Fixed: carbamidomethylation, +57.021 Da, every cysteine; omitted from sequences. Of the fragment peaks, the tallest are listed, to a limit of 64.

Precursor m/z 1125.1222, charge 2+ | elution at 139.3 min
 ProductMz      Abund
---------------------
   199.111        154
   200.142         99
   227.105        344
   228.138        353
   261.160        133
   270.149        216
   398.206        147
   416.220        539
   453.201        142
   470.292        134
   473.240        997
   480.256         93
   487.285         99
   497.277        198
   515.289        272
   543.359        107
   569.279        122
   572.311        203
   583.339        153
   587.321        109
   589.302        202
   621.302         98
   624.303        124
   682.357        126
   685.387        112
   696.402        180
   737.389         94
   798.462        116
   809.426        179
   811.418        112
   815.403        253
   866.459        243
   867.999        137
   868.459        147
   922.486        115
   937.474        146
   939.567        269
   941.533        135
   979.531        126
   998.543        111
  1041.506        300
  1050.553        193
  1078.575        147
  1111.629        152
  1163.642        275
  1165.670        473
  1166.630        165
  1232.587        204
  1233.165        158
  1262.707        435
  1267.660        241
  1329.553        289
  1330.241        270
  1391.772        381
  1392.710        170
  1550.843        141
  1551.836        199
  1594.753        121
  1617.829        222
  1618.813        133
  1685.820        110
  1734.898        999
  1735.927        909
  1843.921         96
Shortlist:
1. TSVQVPSPAN[Deamidated]GVIEALLVPDGGK - strong, 85%
Molecular formula: C99H165N25O34
Monoisotopic mass: 2248.1951 Da
Precursor error: +15.5 ppm
Cleavages seen: 10 of 22
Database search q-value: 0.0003
Protein match: Dihydrolipoyllysine-residue succinyltransferase component of 2-oxoglutarate dehydrogenase complex, mitochondrial (DLST, P36957)
Measured neutral mass: 2248.230 Da
Order taken from the database: T1-Q4, P6-S7, P8-V12, E14-A15, P19-D20, G21-K23
Interpreted peaks: [(261.160, "y3"), (270.149, "b3-H2O"), (398.206, "b4-H2O"), (416.220, "b4"), (473.240, "y5"), (487.285, "a5"), (497.277, "b5-H2O"), (515.289, "b5"), (572.311, "y6"), (685.387, "y7"), (798.462, "y8"), (998.543, "y10"), (1111.629, "y11"), (1550.843, "y16"), (1551.836, "y16 M+1"), (1734.898, "y18")]

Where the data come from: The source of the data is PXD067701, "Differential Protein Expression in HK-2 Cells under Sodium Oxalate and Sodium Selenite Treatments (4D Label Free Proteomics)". The origin of the sample is Homo sapiens. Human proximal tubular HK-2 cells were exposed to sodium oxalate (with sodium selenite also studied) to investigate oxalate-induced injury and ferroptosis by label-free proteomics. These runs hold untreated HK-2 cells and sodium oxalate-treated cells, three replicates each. Cleaved with trypsin. Recorded with HCD fragmentation (instrument: Q Exactive).